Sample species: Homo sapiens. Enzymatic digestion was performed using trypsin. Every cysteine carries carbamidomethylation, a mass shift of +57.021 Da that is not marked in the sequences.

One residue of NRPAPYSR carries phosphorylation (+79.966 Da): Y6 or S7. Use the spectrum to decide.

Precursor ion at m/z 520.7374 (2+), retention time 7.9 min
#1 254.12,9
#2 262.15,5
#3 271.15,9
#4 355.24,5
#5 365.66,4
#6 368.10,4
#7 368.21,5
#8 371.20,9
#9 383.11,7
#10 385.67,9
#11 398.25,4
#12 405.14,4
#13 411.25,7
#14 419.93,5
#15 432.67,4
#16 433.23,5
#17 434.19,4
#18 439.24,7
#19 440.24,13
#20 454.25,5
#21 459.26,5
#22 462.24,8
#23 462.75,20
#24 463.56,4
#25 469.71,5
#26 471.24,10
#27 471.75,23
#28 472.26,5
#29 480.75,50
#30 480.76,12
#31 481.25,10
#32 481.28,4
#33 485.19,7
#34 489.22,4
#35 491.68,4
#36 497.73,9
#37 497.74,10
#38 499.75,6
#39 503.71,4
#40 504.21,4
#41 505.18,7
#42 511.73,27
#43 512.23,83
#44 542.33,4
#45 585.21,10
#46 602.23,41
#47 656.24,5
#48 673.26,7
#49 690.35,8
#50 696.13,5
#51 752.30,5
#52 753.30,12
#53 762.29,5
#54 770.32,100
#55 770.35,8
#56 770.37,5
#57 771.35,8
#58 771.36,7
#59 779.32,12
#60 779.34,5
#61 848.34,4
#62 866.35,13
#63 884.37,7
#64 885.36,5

Take y2 at 262.15 and b6 at 779.32: this evidence fits Y6 and not S7. The residue carrying it is Y6: NRPAPY[+79.9663]SR.

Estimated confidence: very strong, 99%
Assignments: 254.12: b2-NH3; 262.15: y2; 271.15: b2; 368.21: b3; 385.67: y6++; 411.25: a4; 439.24: b4; 471.75: parent-H3PO4++; 505.18: y3; 511.73: parent-H2O++; 512.23: parent-NH3++; 585.21: y4-NH3; 602.23: y4; 656.24: y5-NH3; 673.26: y5; 752.30: y6-H2O; 753.30: y6-NH3; 762.29: b6-NH3; 770.32: y6; 779.32: b6; 848.34: b7-H2O; 866.35: b7